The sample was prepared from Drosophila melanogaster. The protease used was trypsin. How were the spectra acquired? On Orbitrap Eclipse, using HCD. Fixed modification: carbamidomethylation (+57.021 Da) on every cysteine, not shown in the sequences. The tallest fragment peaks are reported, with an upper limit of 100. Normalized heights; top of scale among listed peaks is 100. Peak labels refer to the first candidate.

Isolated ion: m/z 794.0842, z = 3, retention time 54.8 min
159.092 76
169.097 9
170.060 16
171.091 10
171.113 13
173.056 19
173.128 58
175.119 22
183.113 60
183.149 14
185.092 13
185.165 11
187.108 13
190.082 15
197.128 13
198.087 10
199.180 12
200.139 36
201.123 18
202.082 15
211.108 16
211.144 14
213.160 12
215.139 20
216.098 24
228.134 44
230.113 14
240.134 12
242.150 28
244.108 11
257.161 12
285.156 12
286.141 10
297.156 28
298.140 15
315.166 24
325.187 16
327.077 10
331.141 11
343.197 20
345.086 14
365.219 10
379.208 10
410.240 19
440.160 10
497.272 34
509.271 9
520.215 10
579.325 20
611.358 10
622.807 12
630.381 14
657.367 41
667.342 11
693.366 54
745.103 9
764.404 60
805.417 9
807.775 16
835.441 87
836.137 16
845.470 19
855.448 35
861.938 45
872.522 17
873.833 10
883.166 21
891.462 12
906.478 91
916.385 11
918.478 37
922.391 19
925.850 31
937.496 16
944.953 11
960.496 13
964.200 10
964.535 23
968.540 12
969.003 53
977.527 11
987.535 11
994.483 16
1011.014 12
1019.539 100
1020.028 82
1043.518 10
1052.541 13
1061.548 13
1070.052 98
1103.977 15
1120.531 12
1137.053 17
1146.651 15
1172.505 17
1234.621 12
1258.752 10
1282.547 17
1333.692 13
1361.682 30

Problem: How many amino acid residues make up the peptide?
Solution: Residues: 23.

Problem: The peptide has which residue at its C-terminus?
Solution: R, that is, arginine.

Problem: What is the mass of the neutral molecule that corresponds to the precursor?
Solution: 2379.231 Da, obtained as 3 × (m/z − 1.00728).

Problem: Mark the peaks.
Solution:
175.119	y1
379.208	y3
579.325	y5
693.366	y6
764.404	y7
835.441	y8
906.478	y9
861.938	y16^2+
918.478	y17^2+
969.003	y18^2+
1070.052	y20^2+
242.150	b3
343.197	b4
1361.682	b13
960.496	y18-NH3^2+
1011.014	y19-NH3^2+
325.187	b4-H2O
622.807	b12-H2O^2+
1333.692	a13
297.156	LNS-H2O internal
315.166	LNS internal

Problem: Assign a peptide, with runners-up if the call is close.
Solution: AGITTTLNSRCSVLAAANSIFGR
P(correct): 0.99
Also possible: nothing close

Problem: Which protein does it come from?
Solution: DNA replication licensing factor Mcm5 (Mcm5, Q9VGW6), residues 469 to 491.